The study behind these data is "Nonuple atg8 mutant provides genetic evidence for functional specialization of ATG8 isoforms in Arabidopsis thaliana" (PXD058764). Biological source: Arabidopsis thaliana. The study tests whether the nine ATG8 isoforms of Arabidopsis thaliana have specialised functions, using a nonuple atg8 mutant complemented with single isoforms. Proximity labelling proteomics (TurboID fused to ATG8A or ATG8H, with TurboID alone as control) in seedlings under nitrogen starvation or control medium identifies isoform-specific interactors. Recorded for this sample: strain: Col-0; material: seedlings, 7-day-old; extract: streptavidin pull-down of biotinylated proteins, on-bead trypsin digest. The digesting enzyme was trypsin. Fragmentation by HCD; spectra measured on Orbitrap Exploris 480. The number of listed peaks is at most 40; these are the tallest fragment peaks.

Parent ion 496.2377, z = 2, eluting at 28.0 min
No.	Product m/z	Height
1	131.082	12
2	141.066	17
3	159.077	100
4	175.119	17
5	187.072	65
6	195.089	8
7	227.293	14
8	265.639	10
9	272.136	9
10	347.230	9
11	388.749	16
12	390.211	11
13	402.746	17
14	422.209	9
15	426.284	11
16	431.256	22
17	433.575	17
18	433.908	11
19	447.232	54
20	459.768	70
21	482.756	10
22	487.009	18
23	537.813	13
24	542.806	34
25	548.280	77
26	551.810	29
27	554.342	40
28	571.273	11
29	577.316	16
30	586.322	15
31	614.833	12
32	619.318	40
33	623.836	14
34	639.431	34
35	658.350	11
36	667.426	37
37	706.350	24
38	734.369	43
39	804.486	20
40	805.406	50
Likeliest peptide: DAADSNASLK
ID confidence: 0.90
PTMs: none
Chemical formula: C39H66N12O18
Error: -1.0 ppm
Cleavages seen: 3 of 9
Ion assignments:
a2: 159.08
b2: 187.07
y3: 347.23
y7: 734.37
y8: 805.41